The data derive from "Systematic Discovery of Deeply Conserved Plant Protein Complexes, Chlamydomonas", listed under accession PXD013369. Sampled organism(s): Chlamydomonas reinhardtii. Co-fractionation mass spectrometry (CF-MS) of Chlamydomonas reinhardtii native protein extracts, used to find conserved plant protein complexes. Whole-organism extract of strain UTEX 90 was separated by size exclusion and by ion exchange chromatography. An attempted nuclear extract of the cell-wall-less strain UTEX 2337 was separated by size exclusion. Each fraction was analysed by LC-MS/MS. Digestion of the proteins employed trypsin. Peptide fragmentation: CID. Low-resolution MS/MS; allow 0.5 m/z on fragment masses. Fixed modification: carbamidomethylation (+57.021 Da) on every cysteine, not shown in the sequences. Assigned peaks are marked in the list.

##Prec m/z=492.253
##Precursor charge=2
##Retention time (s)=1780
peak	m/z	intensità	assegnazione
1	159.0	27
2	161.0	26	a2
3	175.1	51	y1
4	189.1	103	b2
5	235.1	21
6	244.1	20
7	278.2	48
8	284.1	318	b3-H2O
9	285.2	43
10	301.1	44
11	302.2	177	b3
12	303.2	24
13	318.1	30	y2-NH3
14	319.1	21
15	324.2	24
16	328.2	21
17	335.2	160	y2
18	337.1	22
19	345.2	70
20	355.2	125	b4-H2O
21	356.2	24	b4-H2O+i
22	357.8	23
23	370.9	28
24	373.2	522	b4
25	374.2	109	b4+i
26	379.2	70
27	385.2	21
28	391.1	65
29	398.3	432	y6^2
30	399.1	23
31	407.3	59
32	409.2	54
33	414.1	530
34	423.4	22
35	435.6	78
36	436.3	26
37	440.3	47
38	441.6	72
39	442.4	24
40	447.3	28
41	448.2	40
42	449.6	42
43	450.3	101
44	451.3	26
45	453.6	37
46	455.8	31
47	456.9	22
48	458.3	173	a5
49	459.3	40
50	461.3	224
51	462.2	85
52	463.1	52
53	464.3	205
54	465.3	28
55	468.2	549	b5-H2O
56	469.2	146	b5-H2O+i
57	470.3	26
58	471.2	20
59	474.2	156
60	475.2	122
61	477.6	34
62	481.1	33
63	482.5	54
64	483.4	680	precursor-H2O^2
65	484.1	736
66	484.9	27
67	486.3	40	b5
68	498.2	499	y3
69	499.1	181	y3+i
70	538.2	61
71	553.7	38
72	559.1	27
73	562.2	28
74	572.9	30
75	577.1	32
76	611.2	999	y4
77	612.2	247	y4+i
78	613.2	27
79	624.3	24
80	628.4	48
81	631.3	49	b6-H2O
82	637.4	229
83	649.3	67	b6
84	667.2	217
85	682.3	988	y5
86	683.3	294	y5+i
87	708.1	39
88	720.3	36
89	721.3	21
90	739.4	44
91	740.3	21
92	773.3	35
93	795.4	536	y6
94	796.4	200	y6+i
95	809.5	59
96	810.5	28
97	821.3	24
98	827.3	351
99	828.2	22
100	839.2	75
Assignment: TSLAIYCR, probability 0.99
Chemical formula: C42H70N12O13S | Monoisotopic mass: 982.4906 Da | Matched intensity: 60% | Backbone bonds with an ion: 6 of 7 | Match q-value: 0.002 | Organism: Chlamydomonas reinhardtii | Cleavage: one end was not made by the enzyme